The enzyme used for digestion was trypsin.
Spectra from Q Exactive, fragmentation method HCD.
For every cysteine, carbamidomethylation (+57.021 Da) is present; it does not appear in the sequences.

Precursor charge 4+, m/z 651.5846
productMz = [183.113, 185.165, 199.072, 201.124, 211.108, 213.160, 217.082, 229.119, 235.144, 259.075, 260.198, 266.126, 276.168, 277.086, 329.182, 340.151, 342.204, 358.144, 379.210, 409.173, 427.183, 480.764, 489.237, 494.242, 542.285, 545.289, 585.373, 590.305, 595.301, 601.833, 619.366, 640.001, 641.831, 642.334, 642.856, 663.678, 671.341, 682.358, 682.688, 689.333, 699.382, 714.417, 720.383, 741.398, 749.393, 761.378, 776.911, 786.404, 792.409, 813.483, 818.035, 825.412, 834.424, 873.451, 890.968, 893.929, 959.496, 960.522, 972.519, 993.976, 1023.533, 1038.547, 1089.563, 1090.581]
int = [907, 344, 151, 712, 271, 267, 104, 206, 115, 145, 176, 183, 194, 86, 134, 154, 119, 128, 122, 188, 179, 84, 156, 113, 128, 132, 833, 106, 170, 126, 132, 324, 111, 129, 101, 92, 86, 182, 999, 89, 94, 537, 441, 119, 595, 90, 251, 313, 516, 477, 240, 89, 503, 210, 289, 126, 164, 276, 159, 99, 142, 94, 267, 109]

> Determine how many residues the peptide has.
Length: 23 residues.

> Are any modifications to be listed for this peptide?
Yes, it has deamidation on N10.

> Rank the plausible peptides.
EVESIGAHLN[Deamidated]AYSTREHTAYLIK, probability 99%

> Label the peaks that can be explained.
int(ES-H2O) 199.072, a_2 201.124, b_2-H2O 211.108, int(ES) 217.082, b_2 229.119, y_2 260.198, int(GAH) 266.126, int(SIGA) 329.182, b_3-H2O 340.151, int(IGAH) 379.210, b_4-H2O 427.183, y_16³⁺ 640.001, y_17³⁺ 663.678, y_18³⁺ 682.688, y_19³⁺ 720.383, y_12²⁺ 741.398, y_20³⁺ 749.393, y_13²⁺ 776.911, y_21³⁺ 792.409, y_14²⁺ 834.424, y_15²⁺ 890.968, y_16²⁺ 959.496, y_18²⁺ 1023.533

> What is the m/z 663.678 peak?
Peak at m/z 663.678, assigned y_17³⁺: the last 17 residues (AHLNAYSTREHTAYLIK), charge 3+.

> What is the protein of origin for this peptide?
Cytochrome b-c1 complex subunit 1, mitochondrial (Uqcrc1, Q9CZ13), residues 112 to 134.